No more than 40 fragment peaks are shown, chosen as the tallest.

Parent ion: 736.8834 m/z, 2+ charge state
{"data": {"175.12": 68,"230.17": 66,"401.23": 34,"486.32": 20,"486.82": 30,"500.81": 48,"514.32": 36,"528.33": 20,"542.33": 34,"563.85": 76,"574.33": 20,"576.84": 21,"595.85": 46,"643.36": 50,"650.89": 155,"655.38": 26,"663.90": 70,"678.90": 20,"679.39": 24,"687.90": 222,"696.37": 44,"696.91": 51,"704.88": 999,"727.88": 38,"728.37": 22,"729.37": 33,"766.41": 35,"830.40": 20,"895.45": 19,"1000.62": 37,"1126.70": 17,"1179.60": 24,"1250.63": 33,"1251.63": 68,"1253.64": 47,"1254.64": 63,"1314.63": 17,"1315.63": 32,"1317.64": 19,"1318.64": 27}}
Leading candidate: [TMT6plex]-GNLEK[TMT6plex]M[Oxidation]C[Trioxidation]R
Confidence: tentative, 40%
Alternative assignments: something else, tentative, 60%
Ion assignments: y1+ = 175.12; tag ion = 230.17; b2+ = 401.23; a3+ = 486.32; b5++ = 500.81; b3+ = 514.32; b6++ = 574.33; b4+ = 643.36; parent-CH4SO++ = 704.88; parent-H2O++ = 727.88; parent-NH3++ = 728.37; y4-CH4SO+ = 766.41; y4+ = 830.40; y5-CH4SO+ = 895.45; b5+ = 1000.62

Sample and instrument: This one is from Mus musculus. Recorded for this sample: strain: C57BL/6J; material: quadriceps muscle; extract: TiO2 phosphopeptide enrichment (acetyl-lysine flow-through); sex: female; mixed groups: young, aged, aged + Corylin, pooled reference. The proteins had been digested by trypsin. Instrument = Orbitrap Fusion Lumos.